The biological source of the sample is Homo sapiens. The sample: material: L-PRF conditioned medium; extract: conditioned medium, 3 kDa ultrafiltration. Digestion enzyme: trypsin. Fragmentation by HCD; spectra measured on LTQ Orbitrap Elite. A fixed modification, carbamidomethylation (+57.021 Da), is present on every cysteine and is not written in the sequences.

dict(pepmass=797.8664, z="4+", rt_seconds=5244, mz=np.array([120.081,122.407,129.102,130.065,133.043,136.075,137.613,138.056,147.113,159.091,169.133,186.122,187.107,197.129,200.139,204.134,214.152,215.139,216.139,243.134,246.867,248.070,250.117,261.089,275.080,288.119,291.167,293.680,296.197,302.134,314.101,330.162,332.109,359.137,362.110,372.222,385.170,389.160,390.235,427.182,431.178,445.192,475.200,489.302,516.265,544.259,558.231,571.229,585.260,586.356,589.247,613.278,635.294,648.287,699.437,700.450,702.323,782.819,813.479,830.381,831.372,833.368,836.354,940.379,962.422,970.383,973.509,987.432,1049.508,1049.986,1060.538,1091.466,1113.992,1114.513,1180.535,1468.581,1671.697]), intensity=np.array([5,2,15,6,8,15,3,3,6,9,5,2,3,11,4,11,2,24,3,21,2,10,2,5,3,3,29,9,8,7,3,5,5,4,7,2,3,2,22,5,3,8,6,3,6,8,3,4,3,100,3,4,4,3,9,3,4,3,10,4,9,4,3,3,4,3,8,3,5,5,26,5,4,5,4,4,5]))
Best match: LESDVSAQ[Deamidated]MEYCRTPCTVSCNIPVVSGK
Confidence: leaning, 80%
Other candidates: n/a
Precursor neutral mass: 3187.436 Da
Peaks accounted for:
| m/z | ion |
|---|---|
| 147.113 | y1 |
| 204.134 | y2 |
| 291.167 | y3 |
| 390.235 | y4 |
| 489.302 | y5 |
| 586.356 | y6 |
| 293.680 | y6^2+ |
| 699.437 | y7 |
| 813.479 | y8 |
| 973.509 | y9 |
| 1060.538 | y10 |
| 1049.508 | y18^2+ |
| 243.134 | b2 |
| 330.162 | b3 |
| 445.192 | b4 |
| 544.259 | b5 |
| 702.323 | b7 |
| 831.372 | b8 |
| 962.422 | b9 |
| 1091.466 | b10 |
| 1671.697 | b14 |
| 836.354 | b14^2+ |
| 129.102 | y1-H2O |
| 186.122 | y2-H2O |
| 187.107 | y2-NH3 |
| 372.222 | y4-H2O |
| 427.182 | b4-H2O |
| 613.278 | b6-H2O |
| 215.139 | a2 |
| 516.265 | a5 |
| 169.133 | PV-CO internal |
| 197.129 | PV internal |
| 248.070 | SC internal |
| 261.089 | Q[Deamidated]M internal |
| 275.080 | CN internal |
| 288.119 | SAQ[Deamidated] internal |
| 296.197 | PVV internal |
| 302.134 | SDV internal |
| 332.109 | ESD internal |
| 359.137 | TPC internal |
| 362.110 | SCN internal |
| 431.178 | ESDV internal |
| 133.043 | C(cam) immonium |
| 136.075 | Y immonium |